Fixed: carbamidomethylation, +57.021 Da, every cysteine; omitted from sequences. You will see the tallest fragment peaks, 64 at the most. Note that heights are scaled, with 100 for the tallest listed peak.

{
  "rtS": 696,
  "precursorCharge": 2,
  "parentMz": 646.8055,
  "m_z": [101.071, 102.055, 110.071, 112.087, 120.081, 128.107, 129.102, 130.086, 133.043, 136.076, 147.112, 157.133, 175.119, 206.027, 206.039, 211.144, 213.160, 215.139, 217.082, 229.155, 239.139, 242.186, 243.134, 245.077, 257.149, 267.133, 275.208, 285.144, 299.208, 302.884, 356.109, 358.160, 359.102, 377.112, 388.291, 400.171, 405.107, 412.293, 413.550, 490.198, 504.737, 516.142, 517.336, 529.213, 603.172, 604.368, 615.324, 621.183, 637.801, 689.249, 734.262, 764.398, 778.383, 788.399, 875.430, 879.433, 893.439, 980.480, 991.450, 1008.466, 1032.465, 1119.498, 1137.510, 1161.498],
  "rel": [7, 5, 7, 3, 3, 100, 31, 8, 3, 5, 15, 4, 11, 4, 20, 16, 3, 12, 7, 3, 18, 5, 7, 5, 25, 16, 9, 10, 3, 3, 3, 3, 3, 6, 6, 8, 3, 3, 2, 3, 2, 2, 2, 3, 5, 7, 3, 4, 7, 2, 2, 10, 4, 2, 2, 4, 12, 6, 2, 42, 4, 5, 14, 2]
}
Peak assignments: 102.06 -> imm E | 128.11 -> a1 | 129.10 -> y1-18 | 130.09 -> y1-17 | 133.04 -> imm C(cam) | 147.11 -> y1 | 215.14 -> internal EL-28 | 217.08 -> internal SE | 242.19 -> internal LK | 243.13 -> internal EL | 245.08 -> internal ED | 257.15 -> a2 | 267.13 -> b2-18 | 275.21 -> y2 | 285.14 -> b2 | 359.10 -> internal ECS-18 | 377.11 -> internal ECS | 388.29 -> y3 | 400.17 -> b3 | 405.11 -> internal DEC | 490.20 -> internal CSEL | 504.74 -> y8^2 | 517.34 -> y4 | 529.21 -> b4 | 604.37 -> y5 | 637.80 -> prec-18^2 | 689.25 -> b5 | 764.40 -> y6 | 875.43 -> y7-18 | 893.44 -> y7 | 1008.47 -> y8 | 1119.50 -> y9-18 | 1137.51 -> y9
Likeliest peptide: (+42.01)-LEDECSELKK, probability 80%

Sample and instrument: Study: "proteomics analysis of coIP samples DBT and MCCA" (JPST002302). Source species: Mus musculus. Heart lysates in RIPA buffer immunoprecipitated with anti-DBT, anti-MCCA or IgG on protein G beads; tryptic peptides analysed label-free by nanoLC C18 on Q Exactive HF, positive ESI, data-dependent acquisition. Conditions of this sample: genotype: wild type; treatment: IgG control pull-down. enzyme=trypsin. These are HCD spectra.